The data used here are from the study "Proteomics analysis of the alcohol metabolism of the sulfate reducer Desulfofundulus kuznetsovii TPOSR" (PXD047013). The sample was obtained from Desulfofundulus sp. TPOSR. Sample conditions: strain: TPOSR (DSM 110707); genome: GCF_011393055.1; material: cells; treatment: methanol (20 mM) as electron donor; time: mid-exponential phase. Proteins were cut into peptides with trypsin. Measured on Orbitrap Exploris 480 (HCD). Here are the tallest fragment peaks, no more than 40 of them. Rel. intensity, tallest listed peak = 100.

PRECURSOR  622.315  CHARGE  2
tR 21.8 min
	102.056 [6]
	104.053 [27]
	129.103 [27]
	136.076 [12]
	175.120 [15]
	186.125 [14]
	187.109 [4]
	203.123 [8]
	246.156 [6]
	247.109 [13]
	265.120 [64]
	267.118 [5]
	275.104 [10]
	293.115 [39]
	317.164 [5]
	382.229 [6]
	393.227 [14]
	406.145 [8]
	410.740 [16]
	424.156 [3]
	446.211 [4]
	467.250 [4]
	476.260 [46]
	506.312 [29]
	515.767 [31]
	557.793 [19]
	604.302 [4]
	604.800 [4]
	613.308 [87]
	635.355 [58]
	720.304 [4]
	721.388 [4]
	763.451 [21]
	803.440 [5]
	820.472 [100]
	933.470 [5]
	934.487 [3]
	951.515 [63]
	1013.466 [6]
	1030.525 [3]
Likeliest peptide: EYMGKELFAR
Estimated probability: 0.99
Elemental formula: C56H86N14O16S | Theoretical neutral mass: 1242.6067 Da | Share of listed intensity explained: 86% | Cleavages seen: 9 of 9 | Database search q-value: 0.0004 | Protein match: Succinate--CoA ligase [ADP-forming] subunit beta (sucC, A0A1M6BK30) | Residues: 5-14 | Measured neutral mass: 1242.615 Da | Residues the ladder does not order: none
Fragment annotation: y1 (175.12), y2 (246.16), y3 (393.23), y4 (506.31), y5 (635.36), y6 (763.45), y6^2+ (382.23), y7 (820.47), y7^2+ (410.74), y8 (951.52), y8^2+ (476.26), y9^2+ (557.79), b2 (293.12), b3 (424.16), y7-NH3 (803.44), y8-NH3 (934.49), y8-H2O^2+ (467.25), b2-H2O (275.10), b3-H2O (406.15), b6-H2O (720.30), a1 (102.06), a2 (265.12), p-H2O^2+ (613.31), int GK (186.13), int MGK (317.16), int MGKE (446.21), imm M (104.05), imm Y (136.08)